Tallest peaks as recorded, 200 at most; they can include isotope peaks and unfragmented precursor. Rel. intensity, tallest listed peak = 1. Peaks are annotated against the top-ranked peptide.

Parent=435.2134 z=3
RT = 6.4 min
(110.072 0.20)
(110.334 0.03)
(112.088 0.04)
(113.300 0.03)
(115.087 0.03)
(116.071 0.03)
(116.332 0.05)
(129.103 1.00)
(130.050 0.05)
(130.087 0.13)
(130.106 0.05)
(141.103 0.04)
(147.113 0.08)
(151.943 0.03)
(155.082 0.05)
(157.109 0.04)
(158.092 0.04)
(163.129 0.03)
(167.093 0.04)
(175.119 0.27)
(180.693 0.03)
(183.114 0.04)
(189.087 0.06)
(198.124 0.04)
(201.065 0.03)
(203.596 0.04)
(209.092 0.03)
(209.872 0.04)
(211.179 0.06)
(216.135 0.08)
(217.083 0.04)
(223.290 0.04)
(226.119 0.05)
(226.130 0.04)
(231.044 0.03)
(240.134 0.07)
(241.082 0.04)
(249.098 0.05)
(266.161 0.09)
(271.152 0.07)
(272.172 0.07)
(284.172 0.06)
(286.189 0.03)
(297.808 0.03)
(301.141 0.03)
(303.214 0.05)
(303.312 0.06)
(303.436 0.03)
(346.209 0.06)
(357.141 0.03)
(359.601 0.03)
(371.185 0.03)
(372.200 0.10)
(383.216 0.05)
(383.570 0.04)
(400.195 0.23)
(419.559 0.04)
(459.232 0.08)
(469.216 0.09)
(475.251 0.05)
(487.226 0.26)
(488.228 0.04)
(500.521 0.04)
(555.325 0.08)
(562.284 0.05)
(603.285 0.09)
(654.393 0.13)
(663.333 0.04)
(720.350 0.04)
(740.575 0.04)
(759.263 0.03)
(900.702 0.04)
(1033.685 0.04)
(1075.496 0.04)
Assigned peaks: 147.113: y1 +K, 346.209: y3 +AQ, 475.251: y4 +E, 562.284: y5 +S, 663.333: y6 +T, 720.350: y7 +G, 271.152: b2 +RN, 400.195: b3 +E, 487.226: b4 +S, 129.103: y1-H2O, 130.087: y1-NH3, 469.216: b4-H2O, 372.200: a3, 459.232: a4, 112.088: Imm-R-NH3, 130.106: y1-H2O M+1, 488.228: b4 M+1
Sequence: RNESPGTSEAQK
Match confidence: 99%
Modified residues: none
Molecular formula: C51H86N18O22
Error: +1.5 ppm
Intensity explained: 44%
Bond coverage: 9 of 11
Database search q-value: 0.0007
Order taken from the database: R1-N2, A10-Q11

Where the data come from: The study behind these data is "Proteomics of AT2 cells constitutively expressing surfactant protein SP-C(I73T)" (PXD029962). The biological source of the sample is Mus musculus. Proteomic comparison of isolated lung alveolar type 2 cells from postnatal day 21 mice. Mice carry the surfactant protein C I73T knock-in mutation, with or without AT2-specific Emc3 deletion, and are compared with controls. The aim is to see how Emc3 loss changes the proteome altered by the mutation. Digested with trypsin. Data were collected with HCD fragmentation on Q Exactive HF.